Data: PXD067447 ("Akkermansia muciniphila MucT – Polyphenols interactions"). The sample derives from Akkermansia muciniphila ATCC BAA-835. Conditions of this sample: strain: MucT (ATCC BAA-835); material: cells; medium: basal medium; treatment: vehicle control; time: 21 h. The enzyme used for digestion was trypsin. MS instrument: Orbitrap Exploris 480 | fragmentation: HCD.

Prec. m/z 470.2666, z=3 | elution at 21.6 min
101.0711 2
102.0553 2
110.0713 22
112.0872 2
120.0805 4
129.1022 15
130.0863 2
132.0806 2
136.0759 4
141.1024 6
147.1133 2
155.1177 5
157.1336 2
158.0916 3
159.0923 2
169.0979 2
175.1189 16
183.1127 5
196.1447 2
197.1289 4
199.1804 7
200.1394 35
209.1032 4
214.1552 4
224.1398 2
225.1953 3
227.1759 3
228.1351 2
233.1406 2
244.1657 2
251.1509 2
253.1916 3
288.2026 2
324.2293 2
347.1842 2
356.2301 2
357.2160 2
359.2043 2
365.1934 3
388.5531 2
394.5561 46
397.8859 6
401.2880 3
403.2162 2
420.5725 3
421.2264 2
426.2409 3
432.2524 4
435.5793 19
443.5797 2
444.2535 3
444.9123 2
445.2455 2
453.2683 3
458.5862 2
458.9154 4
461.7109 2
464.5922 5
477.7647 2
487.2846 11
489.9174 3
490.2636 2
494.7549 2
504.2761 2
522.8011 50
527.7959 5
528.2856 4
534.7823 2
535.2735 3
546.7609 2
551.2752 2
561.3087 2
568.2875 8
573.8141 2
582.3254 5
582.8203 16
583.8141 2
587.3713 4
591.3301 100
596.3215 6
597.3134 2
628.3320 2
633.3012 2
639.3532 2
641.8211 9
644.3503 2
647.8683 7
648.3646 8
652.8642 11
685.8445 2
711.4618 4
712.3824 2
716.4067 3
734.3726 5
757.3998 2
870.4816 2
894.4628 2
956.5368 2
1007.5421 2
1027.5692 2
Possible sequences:
1. NIHATREWILR (almost certain, 99%)
Mods: none
Chemical formula: C63H101N21O16
Precursor error: +3.2 ppm
Matched intensity: 62%
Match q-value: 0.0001
Protein: Phosphomethylpyrimidine synthase (thiC, B2UN46)
Protein's organism: Akkermansia muciniphila
Order taken from the database: T5-R6
Assignments: 175.1189 (y_1), 288.2026 (y_2), 401.2880 (y_3), 587.3713 (y_4), 716.4067 (y_5), 487.2846 (y_7(2+)), 522.8011 (y_8(2+)), 591.3301 (y_9(2+)), 394.5561 (y_9(3+)), 647.8683 (y_10(2+)), 432.2524 (y_10(3+)), 228.1351 (b_2), 365.1934 (b_3), 158.0916 (y_1-17), 956.5368 (y_7-17), 1027.5692 (y_8-17), 582.3254 (y_9-18(2+)), 582.8203 (y_9-17(2+)), 639.3532 (y_10-17(2+)), 347.1842 (b_3-18), 200.1394 (a_2), 464.5922 (parent-17(3+)), 199.1804 (internal-IL-28), 209.1032 (internal-HA), 227.1759 (internal-IL), 251.1509 (internal-IH), 102.0553 (immonium E), 110.0713 (immonium H), 112.0872 (immonium R-17), 159.0923 (immonium W), 648.3646 (y_10(2+)+i)